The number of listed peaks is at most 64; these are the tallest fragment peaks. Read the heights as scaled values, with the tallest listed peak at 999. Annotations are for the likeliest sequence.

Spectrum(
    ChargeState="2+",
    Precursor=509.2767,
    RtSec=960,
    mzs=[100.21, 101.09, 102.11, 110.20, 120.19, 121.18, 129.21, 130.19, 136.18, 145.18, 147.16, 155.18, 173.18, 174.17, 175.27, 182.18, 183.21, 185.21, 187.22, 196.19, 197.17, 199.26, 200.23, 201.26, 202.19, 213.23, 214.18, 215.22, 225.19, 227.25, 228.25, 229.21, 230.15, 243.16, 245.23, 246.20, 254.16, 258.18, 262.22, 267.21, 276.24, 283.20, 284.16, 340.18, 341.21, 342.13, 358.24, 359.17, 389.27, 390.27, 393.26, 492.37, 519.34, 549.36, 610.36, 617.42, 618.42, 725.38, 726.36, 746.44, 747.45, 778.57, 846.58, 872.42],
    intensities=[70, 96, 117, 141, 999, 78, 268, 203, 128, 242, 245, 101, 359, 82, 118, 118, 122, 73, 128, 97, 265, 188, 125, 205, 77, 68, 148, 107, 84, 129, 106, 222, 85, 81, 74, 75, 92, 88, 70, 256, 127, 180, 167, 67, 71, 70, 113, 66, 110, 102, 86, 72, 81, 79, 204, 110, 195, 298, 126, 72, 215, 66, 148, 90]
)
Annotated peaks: y1-H2O at 129.21; a2 at 145.18; y1 at 147.16; b2-H2O at 155.18; b2 at 173.18; b3-H2O at 254.16; y2-H2O at 258.18; y2 at 276.24; y3 at 389.27; y5 at 617.42; y6 at 746.44
Proposed sequence: ATVEVELEK - 0.90
Theoretical neutral mass: 1016.5390 Da; Precursor mass error: -0.1 ppm; Matched intensity: 20%; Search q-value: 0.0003; From protein: Kinectin isoform X1 (LOC409414, A0A7M7L2R2); Location: 1113-1121; Organism: Apis mellifera; Measured neutral mass: 1016.539 Da; Residues whose order the peaks leave open: A1-T2, V5-E6

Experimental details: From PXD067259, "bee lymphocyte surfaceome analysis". Species of origin: Apis mellifera. Proteins were subjected to digestion with trypsin. Note that the data were acquired on Orbitrap Exploris 240 with HCD fragmentation. Fragments were measured at unit resolution, so match them within 0.5 m/z.